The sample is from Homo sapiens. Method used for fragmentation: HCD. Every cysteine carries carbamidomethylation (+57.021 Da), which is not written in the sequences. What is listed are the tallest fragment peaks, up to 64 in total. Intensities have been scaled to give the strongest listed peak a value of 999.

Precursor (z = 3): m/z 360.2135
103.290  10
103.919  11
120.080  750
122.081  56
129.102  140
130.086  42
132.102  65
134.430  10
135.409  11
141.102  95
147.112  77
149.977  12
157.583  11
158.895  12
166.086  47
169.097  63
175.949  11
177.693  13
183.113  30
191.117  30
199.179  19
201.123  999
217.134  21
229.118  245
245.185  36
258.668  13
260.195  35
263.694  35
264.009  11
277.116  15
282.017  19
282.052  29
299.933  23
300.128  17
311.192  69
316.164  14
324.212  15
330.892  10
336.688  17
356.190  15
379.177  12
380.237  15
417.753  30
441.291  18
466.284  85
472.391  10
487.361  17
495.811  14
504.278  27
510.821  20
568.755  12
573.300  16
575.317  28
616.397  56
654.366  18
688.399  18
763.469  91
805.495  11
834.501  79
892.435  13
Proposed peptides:
* FPAFEKVLK: 99%
Formula: C54H83N11O12 | Theoretical neutral mass: 1077.6223 Da | Intensity explained: 41% | Order not shown by the fragments: K6-V7
Fragment assignments: 120.08 = F immonium, 129.10 = y1-H2O, 130.09 = y1-NH3, 147.11 = y1, 217.13 = a2, 260.20 = y2, 311.19 = y8^3, 316.16 = b3, 417.75 = y7^2, 466.28 = y8^2, 487.36 = y4, 504.28 = internal-FEKV, 573.30 = internal-PAFEK, 616.40 = y5, 763.47 = y6, 834.50 = y7